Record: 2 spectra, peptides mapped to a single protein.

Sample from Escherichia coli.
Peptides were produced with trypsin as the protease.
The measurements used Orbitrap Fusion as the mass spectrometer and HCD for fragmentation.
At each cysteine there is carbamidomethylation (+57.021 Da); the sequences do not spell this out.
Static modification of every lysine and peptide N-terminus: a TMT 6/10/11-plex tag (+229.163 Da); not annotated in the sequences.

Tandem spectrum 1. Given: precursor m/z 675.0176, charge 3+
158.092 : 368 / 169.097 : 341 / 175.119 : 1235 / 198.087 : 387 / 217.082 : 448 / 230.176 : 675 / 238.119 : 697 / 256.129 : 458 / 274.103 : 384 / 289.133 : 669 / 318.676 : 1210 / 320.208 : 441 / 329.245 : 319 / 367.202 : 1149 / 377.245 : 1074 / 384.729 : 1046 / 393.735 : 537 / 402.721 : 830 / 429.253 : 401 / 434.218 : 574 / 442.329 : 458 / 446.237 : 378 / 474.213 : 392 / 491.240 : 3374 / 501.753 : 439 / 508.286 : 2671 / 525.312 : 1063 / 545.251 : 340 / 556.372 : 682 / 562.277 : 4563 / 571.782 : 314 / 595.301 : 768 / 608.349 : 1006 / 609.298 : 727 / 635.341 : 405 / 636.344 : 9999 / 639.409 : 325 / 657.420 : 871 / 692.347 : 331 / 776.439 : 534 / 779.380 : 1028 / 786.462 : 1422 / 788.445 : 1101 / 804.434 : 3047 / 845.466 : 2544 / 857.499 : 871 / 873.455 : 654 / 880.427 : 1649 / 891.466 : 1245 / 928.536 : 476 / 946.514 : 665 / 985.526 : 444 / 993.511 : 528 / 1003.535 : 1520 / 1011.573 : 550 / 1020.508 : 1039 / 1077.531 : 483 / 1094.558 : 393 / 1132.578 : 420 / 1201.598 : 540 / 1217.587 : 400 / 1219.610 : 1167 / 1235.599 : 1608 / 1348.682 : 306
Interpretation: FMQPASEGTGIIAGGAMR (prob. 0.99)
Annotated peaks:
158.09  y1-NH3
169.10  int(PA)
175.12  y1
217.08  int(SE)
238.12  int(PAS-H2O)
256.13  int(PAS)
274.10  int(SEG)
289.13  y2-NH3
434.22  y4
474.21  y5-NH3
491.24  y5
545.25  y6-NH3
562.28  y6
608.35  a3
636.34  b3
788.45  y8
804.43  b5
845.47  y9
873.46  b6-H2O
891.47  b6
946.51  y10
985.53  y11-H2O
1003.54  y11
1020.51  b7
1077.53  b8
1132.58  y12
1201.60  y13-H2O
1217.59  b10-H2O
1219.61  y13
1235.60  b10
1348.68  b11

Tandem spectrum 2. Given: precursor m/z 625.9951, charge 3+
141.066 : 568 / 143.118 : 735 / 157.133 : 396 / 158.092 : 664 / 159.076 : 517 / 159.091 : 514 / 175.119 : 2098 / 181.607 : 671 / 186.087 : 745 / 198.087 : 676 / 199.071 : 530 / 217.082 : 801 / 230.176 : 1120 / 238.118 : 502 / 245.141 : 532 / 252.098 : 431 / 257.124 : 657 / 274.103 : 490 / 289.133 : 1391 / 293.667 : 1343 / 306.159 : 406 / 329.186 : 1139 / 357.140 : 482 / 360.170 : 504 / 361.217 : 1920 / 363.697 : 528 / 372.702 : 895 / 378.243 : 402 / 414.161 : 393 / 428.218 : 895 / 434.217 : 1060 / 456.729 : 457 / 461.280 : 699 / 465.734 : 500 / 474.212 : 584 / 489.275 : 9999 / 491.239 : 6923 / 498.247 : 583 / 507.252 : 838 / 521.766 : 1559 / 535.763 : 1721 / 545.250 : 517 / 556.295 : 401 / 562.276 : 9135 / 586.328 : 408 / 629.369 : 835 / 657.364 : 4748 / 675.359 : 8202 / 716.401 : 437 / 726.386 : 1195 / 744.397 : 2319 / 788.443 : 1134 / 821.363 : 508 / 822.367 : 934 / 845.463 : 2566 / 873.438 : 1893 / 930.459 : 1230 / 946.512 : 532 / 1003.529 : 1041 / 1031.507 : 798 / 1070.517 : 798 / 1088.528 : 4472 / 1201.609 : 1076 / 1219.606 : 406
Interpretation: MQPASEGTGIIAGGAMR (prob. 0.99)
Annotated peaks:
141.07  int(AS-H2O)
158.09  y1-NH3
159.08  int(AS)
175.12  y1
186.09  int(AGG)
199.07  int(SE-H2O)
217.08  int(SE)
257.12  int(AGGA)
274.10  int(SEG)
289.13  y2-NH3
306.16  y2
360.17  y3-NH3
361.22  b1
434.22  y4
461.28  a2
474.21  y5-NH3
489.28  b2
491.24  y5
545.25  y6-NH3
562.28  y6
586.33  b3
657.36  b4
675.36  y7
716.40  a5
726.39  b5-H2O
744.40  b5
788.44  y8
845.46  y9
873.44  b6
930.46  b7
946.51  y10
1003.53  y11
1031.51  b8
1070.52  b9-H2O
1088.53  b9
1201.61  b10
1219.61  y13

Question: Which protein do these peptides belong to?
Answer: Small ribosomal subunit protein uS5 (rpsE, P0A7W3).

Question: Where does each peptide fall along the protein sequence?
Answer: FMQPASEGTGIIAGGAMR (95-112), MQPASEGTGIIAGGAMR (96-112).

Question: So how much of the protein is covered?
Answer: The protein has 167 residues and they cover 18 of them (11%).